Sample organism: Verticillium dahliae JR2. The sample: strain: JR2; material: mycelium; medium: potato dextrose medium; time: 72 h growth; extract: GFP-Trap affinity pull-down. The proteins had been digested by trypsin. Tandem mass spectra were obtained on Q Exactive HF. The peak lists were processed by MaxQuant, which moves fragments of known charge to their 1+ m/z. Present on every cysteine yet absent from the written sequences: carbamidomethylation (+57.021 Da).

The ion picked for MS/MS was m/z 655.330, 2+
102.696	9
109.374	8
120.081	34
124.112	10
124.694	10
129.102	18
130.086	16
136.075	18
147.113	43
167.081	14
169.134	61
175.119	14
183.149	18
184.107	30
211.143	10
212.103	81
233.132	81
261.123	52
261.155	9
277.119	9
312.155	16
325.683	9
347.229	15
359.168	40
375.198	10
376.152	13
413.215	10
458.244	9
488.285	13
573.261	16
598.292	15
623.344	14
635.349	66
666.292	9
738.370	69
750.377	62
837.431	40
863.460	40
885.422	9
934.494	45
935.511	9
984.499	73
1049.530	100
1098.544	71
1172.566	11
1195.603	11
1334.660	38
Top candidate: M[+15.9949]LDALDFIAER 0.90
Monoisotopic mass: 1308.6384 Da; Explained intensity: 40%; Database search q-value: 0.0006; From protein: serine--tRNA ligase (BJF96_g4712, A0A2J8DV40); Protein's organism: Verticillium dahliae; Observed mass: 1308.645 Da
Ion assignments: imm(F) = 120.081; y1 = 175.119; a2 = 233.132; b2 = 261.123; b3-CH4SO = 312.155; y3 = 375.198; b3 = 376.152; y4 = 488.285; y5 = 635.349; y6 = 750.377; y7 = 863.460; y8 = 934.494; y9 = 1049.530